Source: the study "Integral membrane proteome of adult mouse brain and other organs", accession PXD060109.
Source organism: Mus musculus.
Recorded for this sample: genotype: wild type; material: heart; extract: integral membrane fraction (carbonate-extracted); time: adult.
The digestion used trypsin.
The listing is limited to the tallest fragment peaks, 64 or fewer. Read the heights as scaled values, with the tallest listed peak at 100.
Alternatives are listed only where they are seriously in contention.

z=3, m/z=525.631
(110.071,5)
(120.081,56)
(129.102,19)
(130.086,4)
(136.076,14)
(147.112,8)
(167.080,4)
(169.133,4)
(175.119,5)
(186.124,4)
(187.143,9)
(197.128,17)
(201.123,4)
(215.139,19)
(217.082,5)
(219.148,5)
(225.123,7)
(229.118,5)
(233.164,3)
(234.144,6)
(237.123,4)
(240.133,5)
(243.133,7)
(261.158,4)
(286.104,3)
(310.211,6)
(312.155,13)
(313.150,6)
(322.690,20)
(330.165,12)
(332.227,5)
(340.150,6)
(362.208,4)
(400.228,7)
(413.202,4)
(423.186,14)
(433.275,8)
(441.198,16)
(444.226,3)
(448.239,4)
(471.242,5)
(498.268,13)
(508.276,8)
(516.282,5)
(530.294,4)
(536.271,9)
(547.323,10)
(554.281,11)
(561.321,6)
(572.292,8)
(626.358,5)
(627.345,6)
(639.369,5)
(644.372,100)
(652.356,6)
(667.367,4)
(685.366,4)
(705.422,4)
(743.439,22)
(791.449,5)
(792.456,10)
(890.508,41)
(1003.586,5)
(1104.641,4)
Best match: [Formyl]-LTLDTIFVPNTGKK
Certainty: 70%
Could also be: LT[Formyl]LDTIFVPNTGKK (5%)
Interpreted peaks, taking the likeliest candidate:
644.372: y6+
120.081: imm. F
890.508: y8+
743.439: y7+
322.690: y6++
129.102: y1-H2O+
215.139: a2+
197.128: int VP
312.155: int TLD-H2O
498.268: int PNTGK
330.165: int TLD
554.281: b5-H2O+
547.323: y5+
147.112: y1+
433.275: y4+
572.292: b5+
243.133: b2+
225.123: b2-H2O+
627.345: y6-NH3+
313.150: int PNT
626.358: y6-H2O+
229.118: int LD
332.227: y3+
217.082: int DT
1003.586: y9+
471.242: b4+
186.124: int GK
130.086: y1-NH3+
201.123: int LD-CO
261.158: int IF
667.367: b6-H2O+
169.133: int VP-CO
362.208: int TIF
530.294: y5-NH3+
685.366: b6+
1104.641: y10+
233.164: int IF-CO